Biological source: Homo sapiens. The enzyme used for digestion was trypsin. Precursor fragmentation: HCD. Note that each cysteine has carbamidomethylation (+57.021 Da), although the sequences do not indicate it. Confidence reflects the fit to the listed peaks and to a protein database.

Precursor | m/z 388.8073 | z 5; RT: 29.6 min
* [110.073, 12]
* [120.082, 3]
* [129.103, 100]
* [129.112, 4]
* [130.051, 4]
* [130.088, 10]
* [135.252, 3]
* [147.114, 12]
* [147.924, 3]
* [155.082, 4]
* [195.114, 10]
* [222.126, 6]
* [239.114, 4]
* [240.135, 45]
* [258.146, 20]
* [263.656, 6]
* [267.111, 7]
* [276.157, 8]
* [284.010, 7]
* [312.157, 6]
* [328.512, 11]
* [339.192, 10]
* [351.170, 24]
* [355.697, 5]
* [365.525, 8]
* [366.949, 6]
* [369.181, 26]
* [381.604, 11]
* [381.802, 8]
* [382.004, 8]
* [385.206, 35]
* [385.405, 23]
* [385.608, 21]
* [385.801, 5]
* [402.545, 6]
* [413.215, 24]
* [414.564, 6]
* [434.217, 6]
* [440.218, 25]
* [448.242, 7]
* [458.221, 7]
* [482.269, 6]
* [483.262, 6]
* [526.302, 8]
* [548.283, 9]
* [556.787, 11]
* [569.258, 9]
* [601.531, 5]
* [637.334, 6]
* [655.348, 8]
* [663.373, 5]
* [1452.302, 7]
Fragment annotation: imm H 110.07; y1-H2O 129.10; y1-NH3 130.09; y1 147.11; internal HE-CO 239.11; b2-H2O 240.14; b2 258.15; y4 2+ 263.66; internal HE 267.11; y2 276.16; y8 3+ 328.51; b3-H2O 369.18; precursor-H2O 5+ 385.21; precursor-NH3 5+ 385.41; precursor-NH3 5+ iso1 385.61; y3 413.22; b4-H2O 440.22; y8-H2O 2+ 483.26; y4 526.30; y9 2+ 556.79; b5-H2O 569.26; y5-H2O 637.33; y5 655.35
Suggested sequence: EKEAELKEAEKELHEK
Estimated confidence: confident
Modified residues: none | Formula: C83H138N22O31 | Monoisotopic mass: 1938.9898 Da | Explained intensity: 68% | Bonds covered: 8 of 15 | Measured neutral mass: 1939.000 Da